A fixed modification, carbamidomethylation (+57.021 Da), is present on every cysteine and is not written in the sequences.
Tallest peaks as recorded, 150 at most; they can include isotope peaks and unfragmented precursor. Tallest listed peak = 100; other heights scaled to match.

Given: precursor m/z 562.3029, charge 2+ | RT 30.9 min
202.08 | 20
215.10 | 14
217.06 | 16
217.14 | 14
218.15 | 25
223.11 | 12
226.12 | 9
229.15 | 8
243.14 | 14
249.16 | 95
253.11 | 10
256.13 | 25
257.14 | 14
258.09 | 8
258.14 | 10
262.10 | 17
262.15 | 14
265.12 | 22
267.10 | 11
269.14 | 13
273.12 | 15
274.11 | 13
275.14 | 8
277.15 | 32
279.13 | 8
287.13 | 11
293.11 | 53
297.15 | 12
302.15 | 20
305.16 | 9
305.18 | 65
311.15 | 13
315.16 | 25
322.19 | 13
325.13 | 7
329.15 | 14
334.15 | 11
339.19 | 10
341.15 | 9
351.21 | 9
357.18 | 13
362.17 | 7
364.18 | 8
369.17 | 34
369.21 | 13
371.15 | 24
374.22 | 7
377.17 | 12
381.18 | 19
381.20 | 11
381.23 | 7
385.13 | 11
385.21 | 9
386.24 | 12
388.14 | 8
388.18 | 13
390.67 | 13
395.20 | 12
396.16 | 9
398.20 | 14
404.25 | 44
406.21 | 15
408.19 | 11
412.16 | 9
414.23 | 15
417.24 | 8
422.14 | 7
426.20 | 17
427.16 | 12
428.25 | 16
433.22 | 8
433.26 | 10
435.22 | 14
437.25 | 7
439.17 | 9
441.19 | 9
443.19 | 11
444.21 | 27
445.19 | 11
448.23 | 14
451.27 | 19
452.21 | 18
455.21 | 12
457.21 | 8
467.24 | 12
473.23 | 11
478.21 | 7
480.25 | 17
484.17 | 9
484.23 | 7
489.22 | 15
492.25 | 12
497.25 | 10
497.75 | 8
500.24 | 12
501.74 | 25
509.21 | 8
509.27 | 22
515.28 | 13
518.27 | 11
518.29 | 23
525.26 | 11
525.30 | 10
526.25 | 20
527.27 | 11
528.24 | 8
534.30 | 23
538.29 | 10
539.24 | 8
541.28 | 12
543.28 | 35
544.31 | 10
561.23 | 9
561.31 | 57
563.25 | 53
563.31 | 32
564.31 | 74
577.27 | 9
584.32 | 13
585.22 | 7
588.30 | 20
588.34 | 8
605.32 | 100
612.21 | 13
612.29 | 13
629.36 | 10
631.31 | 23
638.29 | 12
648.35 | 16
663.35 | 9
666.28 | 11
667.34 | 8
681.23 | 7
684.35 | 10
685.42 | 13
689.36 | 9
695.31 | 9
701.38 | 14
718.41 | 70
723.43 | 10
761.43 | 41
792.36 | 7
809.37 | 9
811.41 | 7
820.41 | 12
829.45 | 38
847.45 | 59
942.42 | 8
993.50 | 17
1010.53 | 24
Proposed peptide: LYELSNVSAK
Match probability: 99%
Other candidates: none
Error: -0.7 ppm | Backbone bonds with an ion: 8 of 9 | Stretches of unproven order: A9-K10
Fragment ions: 218.15 is y2, 249.16 is a2, 258.14 is internal VSA, 277.15 is b2, 297.15 is internal LSN-H2O, 305.18 is y3, 315.16 is internal LSN, 386.24 is y4-H2O, 388.18 is b3-H2O, 404.25 is y4, 414.23 is internal LSNV, 444.21 is internal ELSN, 497.25 is y9-NH3 2+, 497.75 is y9-NH3 2+ M+1, 518.29 is y5, 588.30 is b5-H2O, 605.32 is y6, 701.38 is y7-NH3, 718.41 is y7, 829.45 is y8-H2O, 847.45 is y8, 993.50 is y9-NH3, 1010.53 is y9

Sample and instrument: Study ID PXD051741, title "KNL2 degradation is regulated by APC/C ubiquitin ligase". The specimen is from Arabidopsis thaliana. Digested with trypsin. Note that the instrument was maXis.